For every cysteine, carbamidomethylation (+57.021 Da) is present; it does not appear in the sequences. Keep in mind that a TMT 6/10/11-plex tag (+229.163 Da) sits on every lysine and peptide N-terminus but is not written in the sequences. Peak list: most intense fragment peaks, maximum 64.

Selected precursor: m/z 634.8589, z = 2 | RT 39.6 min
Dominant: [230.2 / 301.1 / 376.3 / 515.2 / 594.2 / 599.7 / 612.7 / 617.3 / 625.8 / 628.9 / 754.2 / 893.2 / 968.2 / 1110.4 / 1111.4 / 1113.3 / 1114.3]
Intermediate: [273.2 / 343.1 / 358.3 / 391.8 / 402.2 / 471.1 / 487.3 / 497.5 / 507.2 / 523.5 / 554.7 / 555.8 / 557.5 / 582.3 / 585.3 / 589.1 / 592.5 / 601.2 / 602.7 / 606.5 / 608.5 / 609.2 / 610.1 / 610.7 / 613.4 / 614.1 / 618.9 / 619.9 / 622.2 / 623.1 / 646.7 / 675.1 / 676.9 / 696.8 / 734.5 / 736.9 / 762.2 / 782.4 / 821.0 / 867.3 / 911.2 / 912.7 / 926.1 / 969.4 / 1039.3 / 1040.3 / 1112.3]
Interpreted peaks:
376.3	y1 +K
507.2	y2 +M
594.2	y3 +S
754.2	y4 +C
867.3	y5 +L
968.2	y6 +T
301.1	b1 +A
402.2	b2 +T
515.2	b3 +L
675.1	b4 +C
762.2	b5 +S
893.2	b6 +M
358.3	y1-H2O
273.2	a1
487.3	a3
625.8	precursor-H2O^2
969.4	y6 isotope
Peptide call: ATLCSMK
Estimated confidence: 99%
Monoisotopic mass: 1267.7034 Da
Error: -0.1 ppm
Share of listed intensity explained: 38%
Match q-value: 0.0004
Organism: Mus musculus
Observed mass: 1267.703 Da
Order not fixed by the main ion series: none

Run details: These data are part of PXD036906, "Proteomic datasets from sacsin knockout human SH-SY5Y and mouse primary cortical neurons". Organism(s): Mus musculus. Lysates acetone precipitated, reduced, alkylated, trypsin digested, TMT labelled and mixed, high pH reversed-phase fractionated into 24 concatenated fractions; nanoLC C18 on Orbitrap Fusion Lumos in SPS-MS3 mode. Proteins were subjected to digestion with trypsin. Fragmentation type: CID. Fragment masses are of low resolution, good to about 0.5 m/z.